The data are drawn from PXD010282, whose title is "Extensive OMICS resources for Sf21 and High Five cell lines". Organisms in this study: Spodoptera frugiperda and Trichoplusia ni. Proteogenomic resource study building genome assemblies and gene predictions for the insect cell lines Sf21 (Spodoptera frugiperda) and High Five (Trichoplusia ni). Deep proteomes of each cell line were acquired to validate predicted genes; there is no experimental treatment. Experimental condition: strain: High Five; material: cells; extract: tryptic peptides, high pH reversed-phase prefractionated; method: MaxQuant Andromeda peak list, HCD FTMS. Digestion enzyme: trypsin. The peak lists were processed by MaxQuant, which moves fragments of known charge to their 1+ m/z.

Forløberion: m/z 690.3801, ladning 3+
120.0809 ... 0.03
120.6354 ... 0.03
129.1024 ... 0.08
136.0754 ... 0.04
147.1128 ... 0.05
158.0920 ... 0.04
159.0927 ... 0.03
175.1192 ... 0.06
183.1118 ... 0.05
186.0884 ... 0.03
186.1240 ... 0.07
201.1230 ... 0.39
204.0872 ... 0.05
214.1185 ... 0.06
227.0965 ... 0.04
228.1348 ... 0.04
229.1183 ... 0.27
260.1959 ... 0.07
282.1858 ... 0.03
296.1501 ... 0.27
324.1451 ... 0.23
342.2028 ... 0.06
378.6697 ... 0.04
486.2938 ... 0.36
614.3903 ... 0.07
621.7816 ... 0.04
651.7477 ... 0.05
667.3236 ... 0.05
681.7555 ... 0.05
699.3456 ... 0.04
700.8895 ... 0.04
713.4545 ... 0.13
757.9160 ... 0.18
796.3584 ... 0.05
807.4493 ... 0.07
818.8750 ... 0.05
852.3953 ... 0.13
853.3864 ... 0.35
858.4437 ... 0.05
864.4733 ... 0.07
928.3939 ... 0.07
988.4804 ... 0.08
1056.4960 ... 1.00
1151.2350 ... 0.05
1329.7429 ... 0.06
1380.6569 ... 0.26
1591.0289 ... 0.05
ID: DLINVNASNTNSIVKPEIK, probability 99%
PTMs: none
Chemical formula: C89H153N25O31
Theoretical neutral mass: 2068.1164 Da
Taxon: Trichoplusia ni
Marked peaks:
120.0809 ... 0.03 <unknown>
120.6354 ... 0.03 <unknown>
129.1024 ... 0.08 <y1-H2O>
136.0754 ... 0.04 <unknown>
147.1128 ... 0.05 <y1>
158.0920 ... 0.04 <unknown>
159.0927 ... 0.03 <unknown>
175.1192 ... 0.06 <unknown>
183.1118 ... 0.05 <unknown>
186.0884 ... 0.03 <unknown>
186.1240 ... 0.07 <unknown>
201.1230 ... 0.39 <a2>
204.0872 ... 0.05 <unknown>
214.1185 ... 0.06 <unknown>
227.0965 ... 0.04 <unknown>
228.1348 ... 0.04 <unknown>
229.1183 ... 0.27 <b2>
260.1959 ... 0.07 <y2>
282.1858 ... 0.03 <unknown>
296.1501 ... 0.27 <unknown>
324.1451 ... 0.23 <unknown>
342.2028 ... 0.06 <b3>
378.6697 ... 0.04 <unknown>
486.2938 ... 0.36 <y4>
614.3903 ... 0.07 <y5>
621.7816 ... 0.04 <unknown>
651.7477 ... 0.05 <unknown>
667.3236 ... 0.05 <unknown>
681.7555 ... 0.05 <unknown>
699.3456 ... 0.04 <unknown>
700.8895 ... 0.04 <y13(2+)>
713.4545 ... 0.13 <y6>
757.9160 ... 0.18 <y14(2+)>
796.3584 ... 0.05 <unknown>
807.4493 ... 0.07 <y15(2+)>
818.8750 ... 0.05 <unknown>
852.3953 ... 0.13 <unknown>
853.3864 ... 0.35 <unknown>
858.4437 ... 0.05 <unknown>
864.4733 ... 0.07 <y16(2+)>
928.3939 ... 0.07 <unknown>
988.4804 ... 0.08 <unknown>
1056.4960 ... 1.00 <unknown>
1151.2350 ... 0.05 <unknown>
1329.7429 ... 0.06 <y12>
1380.6569 ... 0.26 <unknown>
1591.0289 ... 0.05 <unknown>